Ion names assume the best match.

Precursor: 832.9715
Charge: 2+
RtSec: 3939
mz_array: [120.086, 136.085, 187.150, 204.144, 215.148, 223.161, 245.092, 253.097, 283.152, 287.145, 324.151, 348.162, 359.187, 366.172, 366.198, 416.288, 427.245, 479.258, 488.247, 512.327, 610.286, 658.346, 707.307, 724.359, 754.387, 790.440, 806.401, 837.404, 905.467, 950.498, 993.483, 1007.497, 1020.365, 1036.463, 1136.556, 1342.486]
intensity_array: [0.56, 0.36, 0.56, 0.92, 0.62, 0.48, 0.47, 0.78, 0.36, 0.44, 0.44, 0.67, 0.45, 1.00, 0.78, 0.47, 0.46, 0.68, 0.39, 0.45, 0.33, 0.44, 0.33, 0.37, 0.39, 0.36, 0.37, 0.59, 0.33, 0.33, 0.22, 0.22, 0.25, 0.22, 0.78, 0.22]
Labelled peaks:
* 348.162 = b3-H2O
* 366.172 = b3
* 416.288 = y4
* 479.258 = b4
* 512.327 = y5-NH3
* 610.286 = b5
* 707.307 = b6-NH3
* 724.359 = b6
* 837.404 = b7
* 950.498 = b8
* 1007.497 = b9
* 1136.556 = b10
Putative peptide: LDHLMNLIGELVLGK (very high)
Chemical formula: C75H129N19O21S | Theoretical neutral mass: 1663.9331 Da | Intensity explained: 36% | Bond coverage: 9 of 14 | Protein match: Sensor histidine kinase CheAY (cheAY, O25153) | Species: Helicobacter pylori | Observed mass: 1663.928 Da | Order not fixed by the main ion series: L1-H3, V12-K15

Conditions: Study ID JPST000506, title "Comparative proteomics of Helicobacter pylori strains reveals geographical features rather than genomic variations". Sample conditions: organism: Helicobacter pylori. Enzyme: trypsin.